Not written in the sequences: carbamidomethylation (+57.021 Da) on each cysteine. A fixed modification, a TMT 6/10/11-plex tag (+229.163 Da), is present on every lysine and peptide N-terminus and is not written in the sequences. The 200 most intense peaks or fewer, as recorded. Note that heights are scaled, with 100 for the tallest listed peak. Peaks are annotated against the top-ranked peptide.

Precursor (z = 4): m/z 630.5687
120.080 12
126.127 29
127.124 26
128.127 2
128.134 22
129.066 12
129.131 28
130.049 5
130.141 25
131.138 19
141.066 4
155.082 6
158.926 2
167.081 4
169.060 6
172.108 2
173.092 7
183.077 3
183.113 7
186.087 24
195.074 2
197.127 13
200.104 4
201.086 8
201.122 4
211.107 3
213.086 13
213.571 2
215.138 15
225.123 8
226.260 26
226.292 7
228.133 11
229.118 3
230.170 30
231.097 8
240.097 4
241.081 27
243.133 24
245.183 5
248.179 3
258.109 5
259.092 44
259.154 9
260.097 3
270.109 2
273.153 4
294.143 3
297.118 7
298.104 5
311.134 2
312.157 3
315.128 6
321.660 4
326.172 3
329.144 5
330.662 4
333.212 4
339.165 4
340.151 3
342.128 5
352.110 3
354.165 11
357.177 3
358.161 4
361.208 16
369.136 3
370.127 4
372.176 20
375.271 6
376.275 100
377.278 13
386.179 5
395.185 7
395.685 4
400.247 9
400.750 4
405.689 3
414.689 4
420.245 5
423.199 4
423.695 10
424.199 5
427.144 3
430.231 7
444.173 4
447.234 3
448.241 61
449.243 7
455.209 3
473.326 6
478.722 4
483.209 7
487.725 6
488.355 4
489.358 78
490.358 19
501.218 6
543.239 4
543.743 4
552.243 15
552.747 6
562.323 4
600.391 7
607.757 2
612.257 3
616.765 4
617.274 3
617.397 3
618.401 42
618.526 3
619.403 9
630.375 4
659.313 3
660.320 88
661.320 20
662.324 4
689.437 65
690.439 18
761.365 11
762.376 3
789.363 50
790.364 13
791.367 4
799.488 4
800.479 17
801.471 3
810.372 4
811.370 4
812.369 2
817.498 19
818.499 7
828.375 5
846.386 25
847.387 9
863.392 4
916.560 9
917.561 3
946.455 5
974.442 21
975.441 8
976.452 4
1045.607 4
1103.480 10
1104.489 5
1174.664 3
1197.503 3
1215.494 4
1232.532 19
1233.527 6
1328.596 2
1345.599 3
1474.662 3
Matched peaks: 126.127 = tag reporter; 127.124 = tag reporter; 128.127 = tag reporter; 128.134 = tag reporter; 129.131 = tag reporter; 130.141 = tag reporter; 131.138 = tag reporter; 172.108 = int(QA-28); 173.092 = int(AE-28); 183.077 = int(AE-18); 186.087 = int(GQ); 200.104 = int(QA); 201.086 = int(AE); 201.122 = int(EV-28); 211.107 = int(EV-18); 213.086 = int(PD); 215.138 = int(EL-28); 225.123 = int(EL-18); 228.133 = int(VQ); 229.118 = int(EV); 230.170 = cleaved tag; 231.097 = int(EE-28); 240.097 = int(QE-18); 241.081 = int(EE-18); 243.133 = int(EL); 245.183 = y2^2; 258.109 = int(QE); 259.092 = int(EE); 260.097 = int(EE) 13C; 297.118 = int(EGQ-18); 311.134 = int(QAE-18); 315.128 = int(EGQ); 329.144 = int(QAE); 333.212 = a1; 339.165 = int(EVQ-18); 340.151 = int(EEV-18); 342.128 = int(PDE); 354.165 = int(EEL-18); 357.177 = int(EVQ); 358.161 = int(EEV); 361.208 = b1; 372.176 = int(EEL); 376.275 = y1; 377.278 = y1 13C; 400.247 = y5-18^2; 400.750 = y5-18^2 13C; 420.245 = a2; 430.231 = b2-18; 444.173 = int(EGQE); 448.241 = b2; 449.243 = b2 13C; 489.358 = y2; 490.358 = y2 13C; 501.218 = int(EELE); 600.391 = y3-18; 618.401 = y3; 619.403 = y3 13C; 660.320 = b4; 661.320 = b4 13C; 662.324 = b4 13C2; 689.437 = y4; 690.439 = y4 13C; 761.365 = a5; 789.363 = b5; 790.364 = b5 13C; 791.367 = b5 13C2; 799.488 = y5-18; 817.498 = y5; 818.499 = y5 13C; 828.375 = b6-18; 846.386 = b6; 847.387 = b6 13C; 916.560 = y6; 917.561 = y6 13C; 974.442 = b7; 975.441 = b7 13C; 976.452 = b7 13C2; 1045.607 = y7; 1103.480 = b8; 1104.489 = b8 13C; 1215.494 = b9-17; 1232.532 = b9; 1233.527 = b9 13C; 1328.596 = b10-17; 1345.599 = b10; 1474.662 = b11
Best match: MSPDEGQEELEEVQAELK
Match confidence: 99%
Theoretical neutral mass: 2518.2514 Da
Mass error: -2.3 ppm
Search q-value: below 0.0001
Organism: Homo sapiens

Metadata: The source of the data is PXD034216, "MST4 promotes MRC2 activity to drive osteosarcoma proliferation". Sample: Homo sapiens. Proteins were digested with trypsin. Fragment spectra were generated by HCD and measured on Orbitrap Fusion.